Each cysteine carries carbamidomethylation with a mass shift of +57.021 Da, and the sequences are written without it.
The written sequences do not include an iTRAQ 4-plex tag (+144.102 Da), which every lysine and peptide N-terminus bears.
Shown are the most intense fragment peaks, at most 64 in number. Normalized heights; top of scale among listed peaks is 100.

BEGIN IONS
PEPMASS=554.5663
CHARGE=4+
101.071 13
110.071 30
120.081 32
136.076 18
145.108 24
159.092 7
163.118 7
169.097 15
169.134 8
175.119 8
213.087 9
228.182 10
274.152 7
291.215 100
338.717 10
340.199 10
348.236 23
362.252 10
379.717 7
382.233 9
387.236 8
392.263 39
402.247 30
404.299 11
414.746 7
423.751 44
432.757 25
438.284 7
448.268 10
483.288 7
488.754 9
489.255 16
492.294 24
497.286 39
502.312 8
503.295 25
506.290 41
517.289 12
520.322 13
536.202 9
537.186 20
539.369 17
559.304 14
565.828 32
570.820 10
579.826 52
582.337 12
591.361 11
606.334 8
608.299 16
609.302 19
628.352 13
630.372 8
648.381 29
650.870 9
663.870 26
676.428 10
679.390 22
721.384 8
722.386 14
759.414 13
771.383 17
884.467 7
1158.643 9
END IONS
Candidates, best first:
#1 PALLHSTFFPALQGAQTK 99%
PTMs: only the fixed ones
Calculated mass: 2214.2405 Da
Error: -2.0 ppm
Backbone bonds with an ion: 13 of 17
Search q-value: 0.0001
Source protein: Tryptophan--tRNA ligase, cytoplasmic (Wars1, P32921)
Organism: Mus musculus
Precursor neutral mass: 2214.236 Da
Stretches of unproven order: P1-L4, L12-Q13
Annotation:
ion	m/z
imm Q	101.071
imm H	110.071
imm F	120.081
tag ion	145.108
internal PA	169.097
y1	291.215
b5^2	338.717
y6-H2O^2	379.717
b6^2	382.233
y2	392.263
b7-H2O^2	423.751
b7^2	432.757
b8-H2O^2	497.286
y3-H2O	502.312
y3-NH3	503.295
b8^2	506.290
y3	520.322
b4	539.369
b9-H2O^2	570.820
b9^2	579.826
y4	591.361
b10^2	628.352
y5-H2O	630.372
y5	648.381
b11^2	663.870
b5	676.428
y6-NH3	759.414
b9	1158.643

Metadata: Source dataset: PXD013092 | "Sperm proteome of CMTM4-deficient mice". The material is from Mus musculus. Conditions of this sample: material: sperm; itraq mix: Cmtm4 knockout and wild type. The protease used was trypsin. Note that the instrument was Q Exactive.